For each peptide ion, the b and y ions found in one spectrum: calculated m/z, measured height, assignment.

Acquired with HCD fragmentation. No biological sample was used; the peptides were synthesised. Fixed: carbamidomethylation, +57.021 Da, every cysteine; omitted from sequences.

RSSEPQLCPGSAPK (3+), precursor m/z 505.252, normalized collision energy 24
<peaks>
556.309 <100.0> <y6>;
685.326 <54.0> <b6>;
460.215 <40.0> <b4>;
716.340 <37.0> <y7>;
798.410 <29.0> <b7>;
829.424 <24.0> <y8>;
399.709 <22.0> <b7^2+>;
343.167 <19.0> <b6^2+>;
278.658 <16.0> <y6^2+>;
358.673 <12.0> <y7^2+>;
479.724 <10.0> <b8^2+>;
527.771 <8.0> <y10^2+>;
244.166 <7.0> <y2>;
958.441 <6.0> <b8>;
459.256 <4.0> <y5>;
557.268 <4.0> <b5>;
279.138 <2.0> <b5^2+>;
315.203 <2.0> <y3>;
415.215 <2.0> <y8^2+>;
147.113 <1.0> <y1>;
331.172 <1.0> <b3>
</peaks>

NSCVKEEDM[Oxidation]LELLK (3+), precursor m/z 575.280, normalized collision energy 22
<peaks>
761.878 <100.0> <y12^2+>;
681.863 <42.0> <y11^2+>;
805.394 <35.0> <y13^2+>;
202.082 <31.0> <b2>;
632.329 <25.0> <y10^2+>;
147.113 <13.0> <y1>;
615.408 <11.0> <y5>;
362.113 <7.0> <b3>;
502.324 <7.0> <y4>;
555.216 <7.0> <b9^2+>;
260.197 <5.0> <y2>;
373.281 <5.0> <y3>;
676.279 <5.0> <b11^2+>;
381.725 <4.0> <y6^2+>;
439.239 <4.0> <y7^2+>;
877.470 <4.0> <y7>;
424.184 <3.0> <b7^2+>;
461.181 <3.0> <b4>;
481.698 <3.0> <b8^2+>;
732.821 <3.0> <b12^2+>;
611.758 <2.0> <b10^2+>;
789.363 <2.0> <b13^2+>;
1006.513 <2.0> <y8>;
1109.424 <2.0> <b9>;
1135.555 <2.0> <y9>;
568.281 <1.0> <y9^2+>;
962.388 <1.0> <b8>
</peaks>

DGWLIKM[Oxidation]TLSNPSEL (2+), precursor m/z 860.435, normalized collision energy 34
<peaks>
359.135 <100.0> <b3>;
445.229 <74.0> <y4>;
472.219 <51.0> <b4>;
585.303 <17.0> <b5>;
132.102 <14.0> <y1>;
961.481 <13.0> <b8>;
348.177 <10.0> <y3>;
1275.640 <8.0> <b11>;
261.145 <7.0> <y2>;
481.244 <7.0> <b8^2+>;
559.272 <7.0> <y5>;
1074.565 <7.0> <b9>;
1135.566 <6.0> <y10>;
1161.597 <6.0> <b10>
</peaks>

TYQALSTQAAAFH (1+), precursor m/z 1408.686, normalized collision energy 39
<peaks>
156.077 <100.0> <y1>;
393.177 <57.0> <b3>;
464.214 <54.0> <b4>;
303.145 <38.0> <y2>;
265.118 <26.0> <b2>;
374.182 <15.0> <y3>;
445.219 <11.0> <y4>;
577.298 <8.0> <b5>;
516.257 <7.0> <y5>;
964.473 <2.0> <b9>
</peaks>

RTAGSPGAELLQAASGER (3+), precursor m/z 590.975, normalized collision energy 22
<peaks>
591.317 <100.0> <b12^2+>;
590.289 <67.0> <y6>;
718.348 <50.0> <y7>;
470.746 <48.0> <b10^2+>;
519.252 <35.0> <y5>;
527.288 <34.0> <b11^2+>;
626.836 <34.0> <b13^2+>;
827.401 <32.0> <b9>;
940.485 <27.0> <b10>;
448.215 <19.0> <y4>;
831.432 <18.0> <y8>;
414.204 <13.0> <b9^2+>;
361.183 <12.0> <y3>;
473.247 <10.0> <b5>;
662.354 <10.0> <b14^2+>;
359.678 <8.0> <y7^2+>;
416.220 <8.0> <y8^2+>;
1053.569 <8.0> <b11>;
698.358 <6.0> <b8>;
705.870 <6.0> <b15^2+>;
349.683 <4.0> <b8^2+>;
944.516 <4.0> <y9>;
175.119 <3.0> <y1>;
472.762 <3.0> <y9^2+>;
304.162 <2.0> <y2>;
570.299 <2.0> <b6>;
807.908 <2.0> <y17^2+>;
537.283 <1.0> <y10^2+>;
649.839 <1.0> <y13^2+>;
798.902 <1.0> <b17^2+>
</peaks>

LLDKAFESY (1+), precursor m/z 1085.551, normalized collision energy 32
<peaks>
541.334 <100.0> <b5>;
688.403 <30.0> <b6>;
342.202 <29.0> <b3>;
470.297 <29.0> <b4>;
817.445 <26.0> <b7>;
227.175 <25.0> <b2>;
744.356 <17.0> <y6>;
859.383 <12.0> <y7>;
904.477 <11.0> <b8>;
269.113 <6.0> <y2>;
182.081 <3.0> <y1>
</peaks>

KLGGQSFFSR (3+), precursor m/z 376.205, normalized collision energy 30
<peaks>
409.219 <100.0> <y3>;
262.151 <31.0> <y2>;
175.119 <19.0> <y1>;
556.288 <19.0> <y4>;
571.320 <15.0> <b6>;
643.320 <13.0> <y5>;
484.288 <10.0> <b5>;
356.229 <5.0> <b4>;
205.113 <4.0> <y3^2+>;
242.186 <4.0> <b2>;
278.648 <2.0> <y4^2+>;
299.208 <2.0> <b3>;
718.388 <2.0> <b7>;
242.648 <1.0> <b5^2+>
</peaks>

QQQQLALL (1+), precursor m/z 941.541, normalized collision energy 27
<peaks>
697.363 <100.0> <b6>;
257.124 <95.8> <b2>;
385.183 <95.8> <b3>;
626.326 <62.5> <b5>;
513.242 <60.4> <b4>;
810.447 <58.3> <b7>;
685.424 <12.5> <y6>;
557.366 <8.3> <y5>;
245.186 <4.2> <y2>;
429.307 <4.2> <y4>;
316.223 <2.1> <y3>
</peaks>

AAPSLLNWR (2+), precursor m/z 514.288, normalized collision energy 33
<peaks>
443.251 <100.0> <y7^2+>;
788.441 <54.0> <y6>;
701.409 <30.0> <y5>;
588.325 <29.0> <y4>;
885.494 <22.0> <y7>;
475.241 <16.0> <y3>;
143.081 <7.0> <b2>;
175.119 <4.0> <y1>;
361.198 <3.0> <y2>;
478.769 <1.0> <y8^2+>
</peaks>

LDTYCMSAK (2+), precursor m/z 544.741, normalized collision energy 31
<peaks>
860.364 <100.0> <y7>;
975.391 <73.0> <y8>;
596.253 <67.0> <y5>;
229.118 <57.0> <b2>;
759.316 <51.0> <y6>;
436.222 <21.0> <y4>;
305.182 <20.0> <y3>;
147.113 <17.0> <y1>;
330.166 <11.0> <b3>;
218.150 <10.0> <y2>;
380.162 <5.0> <y6^2+>;
430.686 <5.0> <y7^2+>
</peaks>

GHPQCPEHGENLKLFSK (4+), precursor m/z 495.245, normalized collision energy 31
<peaks>
195.088 <100.0> <b2>;
595.298 <96.0> <y15^3+>;
779.888 <28.0> <y13^2+>;
699.872 <19.0> <y12^2+>;
586.825 <18.0> <y10^2+>;
494.297 <16.0> <y4>;
234.145 <14.0> <y2>;
381.213 <12.0> <y3>;
518.295 <8.0> <y9^2+>;
1035.583 <8.0> <y9>;
580.230 <7.0> <b5>;
622.249 <7.0> <b11^2+>;
147.113 <6.0> <y1>;
622.392 <6.0> <y5>;
843.917 <4.0> <y14^2+>;
849.519 <4.0> <y7>;
391.552 <3.0> <y10^3+>;
678.791 <3.0> <b12^2+>;
735.476 <3.0> <y6>;
806.325 <3.0> <b7>;
403.666 <2.0> <b7^2+>;
420.199 <2.0> <b4>;
425.263 <2.0> <y7^2+>;
466.917 <2.0> <y12^3+>;
651.346 <2.0> <y11^2+>;
978.562 <2.0> <y8>;
1172.642 <1.0> <y10>
</peaks>